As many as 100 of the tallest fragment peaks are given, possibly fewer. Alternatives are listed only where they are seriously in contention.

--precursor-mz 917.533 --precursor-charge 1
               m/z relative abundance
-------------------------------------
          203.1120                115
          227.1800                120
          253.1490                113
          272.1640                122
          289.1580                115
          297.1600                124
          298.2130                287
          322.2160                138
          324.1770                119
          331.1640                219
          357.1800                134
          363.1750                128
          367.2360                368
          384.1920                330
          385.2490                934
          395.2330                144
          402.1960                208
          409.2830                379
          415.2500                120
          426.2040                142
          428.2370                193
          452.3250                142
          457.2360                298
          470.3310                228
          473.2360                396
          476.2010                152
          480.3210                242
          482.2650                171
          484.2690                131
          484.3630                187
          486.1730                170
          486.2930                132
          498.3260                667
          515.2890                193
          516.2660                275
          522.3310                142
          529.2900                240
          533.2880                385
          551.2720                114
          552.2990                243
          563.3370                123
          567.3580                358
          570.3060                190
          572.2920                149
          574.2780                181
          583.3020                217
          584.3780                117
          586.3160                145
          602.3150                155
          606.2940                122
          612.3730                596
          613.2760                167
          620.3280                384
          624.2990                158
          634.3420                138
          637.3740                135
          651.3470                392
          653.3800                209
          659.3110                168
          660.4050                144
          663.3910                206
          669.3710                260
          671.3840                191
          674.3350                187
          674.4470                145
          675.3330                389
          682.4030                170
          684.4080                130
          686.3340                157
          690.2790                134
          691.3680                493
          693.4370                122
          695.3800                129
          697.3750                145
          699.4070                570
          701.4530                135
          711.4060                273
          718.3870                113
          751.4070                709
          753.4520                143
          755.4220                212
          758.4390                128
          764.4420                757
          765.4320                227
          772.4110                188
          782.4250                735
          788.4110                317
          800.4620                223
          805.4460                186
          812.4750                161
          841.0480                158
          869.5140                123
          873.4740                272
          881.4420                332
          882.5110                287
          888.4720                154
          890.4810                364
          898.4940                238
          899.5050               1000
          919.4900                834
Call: LLASINSTV (moderate); alternatively LLASISNIS (very low)
The evidence is split between these peptides.
Fragment ions (top candidate): 227.1800 [b2], 272.1640 [internal LAS], 298.2130 [b3], 367.2360 [b4-H2O], 385.2490 [b4], 402.1960 [y4-H2O], 470.3310 [a5], 480.3210 [b5-H2O], 498.3260 [b5], 515.2890 [y5-H2O], 516.2660 [y5-NH3], 533.2880 [y5], 584.3780 [a6], 602.3150 [y6-H2O], 612.3730 [b6], 620.3280 [y6], 674.3350 [y7-NH3], 691.3680 [y7], 699.4070 [b7], 782.4250 [b8-H2O], 800.4620 [b8], 899.5050 [parent-H2O]

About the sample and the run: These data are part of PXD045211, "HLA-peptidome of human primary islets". Source organism: Homo sapiens. The study asks how interferon-alpha changes the HLA class I peptide repertoire presented by pancreatic beta cells, relevant to type 1 diabetes. This dataset holds the validation arm: HLA-I-bound peptides eluted from untreated primary human islet preparations from two non-diabetic donors, each injected twice. Which protease was used? None; the peptides were measured undigested. Instrument: timsTOF SCP.